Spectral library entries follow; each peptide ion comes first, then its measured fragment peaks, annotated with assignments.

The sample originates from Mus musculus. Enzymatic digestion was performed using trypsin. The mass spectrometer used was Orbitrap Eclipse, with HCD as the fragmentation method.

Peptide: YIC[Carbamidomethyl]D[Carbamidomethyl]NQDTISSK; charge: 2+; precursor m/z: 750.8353
129.10 11 y1-H2O
130.09 5 y1-NH3
133.04 20 imm(C(cam))
136.08 80 imm(Y)
147.11 11 y1
204.14 2
214.08 3
216.13 4 y2-H2O
230.06 11
234.14 18 y2
242.08 5
249.16 100 a2
274.12 3 internal IC[Carbamidomethyl]
277.15 15 b2
287.10 3 internal D[Carbamidomethyl]N
303.17 2 y3-H2O
316.06 3
321.18 48 y3
333.09 16 internal C[Carbamidomethyl]D[Carbamidomethyl]
415.16 3 internal D[Carbamidomethyl]NQ
430.10 2
434.26 13 y4
437.19 5 b3
441.18 3
447.13 9 internal C[Carbamidomethyl]D[Carbamidomethyl]N
459.18 4 internal NQDT
464.16 5
513.16 3
517.30 2 y5-H2O
530.18 3 internal D[Carbamidomethyl]NQD
535.31 21 y5
575.19 7 internal C[Carbamidomethyl]D[Carbamidomethyl]NQ
603.76 7 y10-H2O²⁺
604.25 8 y10-NH3²⁺
612.76 16 y10²⁺
613.22 3
621.92 2
623.49 3
631.23 3
635.86 3
645.37 2
650.34 19 y6
654.77 2
673.19 5
679.03 3
690.22 7
756.23 5
761.37 7 y7-NH3
773.25 6
774.24 4
778.39 9 y7
791.26 4
857.39 2
858.36 2
869.31 3
875.41 5 y8-NH3
886.34 3
892.44 20 y8
904.34 2
1047.46 3 y9-NH3
1064.48 25 y9
1206.51 4 y10-H2O
1207.49 7 y10-NH3
1224.51 41 y10
Confidence: highly likely